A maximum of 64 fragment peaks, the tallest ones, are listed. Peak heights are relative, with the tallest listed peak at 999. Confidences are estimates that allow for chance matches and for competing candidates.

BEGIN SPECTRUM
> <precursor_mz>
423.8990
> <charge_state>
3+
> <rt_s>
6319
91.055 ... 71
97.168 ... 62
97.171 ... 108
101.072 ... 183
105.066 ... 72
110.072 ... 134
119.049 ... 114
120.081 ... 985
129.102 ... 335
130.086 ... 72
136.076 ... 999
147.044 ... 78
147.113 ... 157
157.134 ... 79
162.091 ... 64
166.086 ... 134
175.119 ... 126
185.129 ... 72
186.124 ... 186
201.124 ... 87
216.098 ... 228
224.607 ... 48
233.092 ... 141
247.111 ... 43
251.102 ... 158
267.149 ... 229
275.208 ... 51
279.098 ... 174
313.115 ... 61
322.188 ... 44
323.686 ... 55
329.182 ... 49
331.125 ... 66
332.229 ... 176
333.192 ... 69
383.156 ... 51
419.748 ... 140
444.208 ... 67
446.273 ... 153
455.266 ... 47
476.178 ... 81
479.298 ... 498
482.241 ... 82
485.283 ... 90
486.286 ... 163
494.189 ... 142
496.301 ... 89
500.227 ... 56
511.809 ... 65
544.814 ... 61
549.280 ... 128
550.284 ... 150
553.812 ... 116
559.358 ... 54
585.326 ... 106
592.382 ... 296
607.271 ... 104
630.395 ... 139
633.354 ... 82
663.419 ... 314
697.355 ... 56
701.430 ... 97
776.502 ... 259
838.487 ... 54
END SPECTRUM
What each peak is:
y1+ +K: 147.113
y2+ +K: 275.208
y3+ +G: 332.229
y4+ +F: 479.298
y5+ +I: 592.382
y6+ +A: 663.419
y7+ +I: 776.502
y9++ +SQ: 496.301
y10++ +D: 553.812
b2+ +YD: 279.098
b4+ +SQ: 494.189
b5+ +I: 607.271
y1-H2O+: 129.102
y1-NH3+: 130.086
y10-H2O++: 544.814
b4-H2O+: 476.178
a2+: 251.102
internal IA-CO: 157.134
internal IA: 185.129
internal GK: 186.124
internal SQ: 216.098
internal DSQ-H2O: 313.115
internal SQI: 329.182
internal DSQ: 331.125
internal FGK: 333.192
internal DSQI: 444.208
internal IFGK: 446.273
imm Q: 101.072
imm F: 120.081
imm Y: 136.076
Plausible peptides:
* YDSQIAIFGKK (firm, 99%)
Modified residues: none
Elemental formula: C59H92N14O17
Error: -1.0 ppm
Matched intensity: 66%
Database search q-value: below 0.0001
Protein match: E1 ubiquitin-activating enzyme (Uba1, Q8T0L3)
Neutral mass: 1268.675 Da

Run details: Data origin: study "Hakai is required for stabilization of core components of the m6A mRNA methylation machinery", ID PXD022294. Organism(s): Drosophila melanogaster. The proteins were cleaved with trypsin. Data were collected with HCD fragmentation on Q Exactive Plus.